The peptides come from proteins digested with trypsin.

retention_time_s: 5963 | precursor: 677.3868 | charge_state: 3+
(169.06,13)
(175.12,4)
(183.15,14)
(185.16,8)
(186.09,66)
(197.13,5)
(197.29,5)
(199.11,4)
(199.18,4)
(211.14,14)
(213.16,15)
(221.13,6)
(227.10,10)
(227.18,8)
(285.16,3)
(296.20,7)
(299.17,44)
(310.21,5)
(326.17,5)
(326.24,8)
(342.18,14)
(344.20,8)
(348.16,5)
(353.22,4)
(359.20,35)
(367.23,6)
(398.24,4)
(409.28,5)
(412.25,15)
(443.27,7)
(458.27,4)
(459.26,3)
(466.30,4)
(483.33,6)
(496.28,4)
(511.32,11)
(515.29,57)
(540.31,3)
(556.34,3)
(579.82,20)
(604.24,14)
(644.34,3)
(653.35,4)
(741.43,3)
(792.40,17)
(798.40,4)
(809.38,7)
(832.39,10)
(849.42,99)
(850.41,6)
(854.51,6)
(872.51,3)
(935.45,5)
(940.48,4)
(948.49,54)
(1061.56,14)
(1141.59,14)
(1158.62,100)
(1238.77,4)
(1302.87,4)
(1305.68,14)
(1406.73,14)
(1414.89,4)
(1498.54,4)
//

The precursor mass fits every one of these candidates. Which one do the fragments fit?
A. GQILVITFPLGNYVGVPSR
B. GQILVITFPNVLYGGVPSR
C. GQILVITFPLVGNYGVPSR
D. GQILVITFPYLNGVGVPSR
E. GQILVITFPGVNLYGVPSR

Option C, GQILVITFPLVGNYGVPSR. Tally of matched b and y ions: 16 for A, 15 for B, 19 for C, 15 for D and 15 for E.

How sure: 0.99
Peak labels:
b2-NH3: 169.06
y1: 175.12
int PL-CO: 183.15
int LV-CO: 185.16
b2: 186.09
int VP: 197.13
int IL-CO: 199.18
int PL: 211.14
int LV: 213.16
y4-NH3++: 221.13
int IL: 227.18
b3: 299.17
int PLV: 310.21
int ILV: 326.24
y3-NH3: 342.18
y3: 359.20
int PLVG: 367.23
b4: 412.25
y4: 458.27
int ITFP: 459.26
a5: 483.33
b5: 511.32
y5: 515.29
y11++: 579.82
y12-H2O++: 644.34
y12++: 653.35
y7: 792.40
y8-NH3: 832.39
y8: 849.42
b8-H2O: 854.51
b8: 872.51
y9: 948.49
y10: 1061.56
y11-NH3: 1141.59
y11: 1158.62
b12: 1238.77
y12: 1305.68
y13: 1406.73